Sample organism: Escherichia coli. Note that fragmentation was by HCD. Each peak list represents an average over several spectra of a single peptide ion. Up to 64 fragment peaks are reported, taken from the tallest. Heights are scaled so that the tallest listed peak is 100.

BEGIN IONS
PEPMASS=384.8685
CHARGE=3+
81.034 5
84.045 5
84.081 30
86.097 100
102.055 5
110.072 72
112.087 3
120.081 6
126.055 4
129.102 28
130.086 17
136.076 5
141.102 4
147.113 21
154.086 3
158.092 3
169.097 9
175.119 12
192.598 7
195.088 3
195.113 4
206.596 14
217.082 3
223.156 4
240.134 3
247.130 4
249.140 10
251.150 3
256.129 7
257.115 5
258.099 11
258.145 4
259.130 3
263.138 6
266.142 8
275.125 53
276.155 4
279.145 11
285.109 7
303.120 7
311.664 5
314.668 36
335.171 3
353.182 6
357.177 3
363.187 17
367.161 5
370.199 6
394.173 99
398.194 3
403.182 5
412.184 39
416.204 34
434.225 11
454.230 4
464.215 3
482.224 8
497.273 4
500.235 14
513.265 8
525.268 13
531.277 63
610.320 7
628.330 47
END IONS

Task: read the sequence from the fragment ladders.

For precursor m/z 384.8685 and charge 3+: neutral mass 1151.584 Da.

From a start of water plus a proton (19.018), the y ions read from the C-terminal end:
y1 147.113: +128.095 = K
y2 276.155: +129.042 = E
y3 363.187: +87.032 = S
y4 434.225: +71.038 = A
y5 531.277: +97.052 = P
y6 628.330: +97.053 = P
Last y -> MH+ (whole peptide): 524.26 = a gap (residues unknown)

b series, N-terminal residue first, counted from a proton (1.007):
b2 275.125: +274.118 = tentatively H + H
b3 412.184: +137.059 = H
b4 525.268: +113.084 = L/I

Together the steps give [gap 274.118]HLPPASEK, with each open stretch written as its mass. L stands for leucine or isoleucine, which have the same mass.

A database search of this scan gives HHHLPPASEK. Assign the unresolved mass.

274.118 Da is HH, whose residues add up to 274.118.
The peptide's calculated mass is 1151.584 Da.

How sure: firm
Peak annotations: 147.113 (y1); 276.155 (y2); 363.187 (y3); 434.225 (y4); 531.277 (y5); 266.142 (y5++); 628.330 (y6); 314.668 (y6++); 275.125 (b2); 412.184 (b3); 206.596 (b3++); 525.268 (b4); 263.138 (b4++); 311.664 (b5++); 129.102 (y1-H2O); 130.086 (y1-NH3); 258.145 (y2-H2O); 259.130 (y2-NH3); 513.265 (y5-H2O); 610.320 (y6-H2O); 257.115 (b2-H2O); 394.173 (b3-H2O); 247.130 (a2); 497.273 (a4); 141.102 (internal PA-CO); 169.097 (internal PA); 195.113 (internal PP); 217.082 (internal SE); 223.156 (internal HL-CO); 251.150 (internal HL); 256.129 (internal PAS); 353.182 (internal PPAS); 482.224 (internal PPASE); 84.045 (immonium E-H2O); 84.081 (immonium K-NH3); 86.097 (immonium L/I); 102.055 (immonium E); 110.072 (immonium H)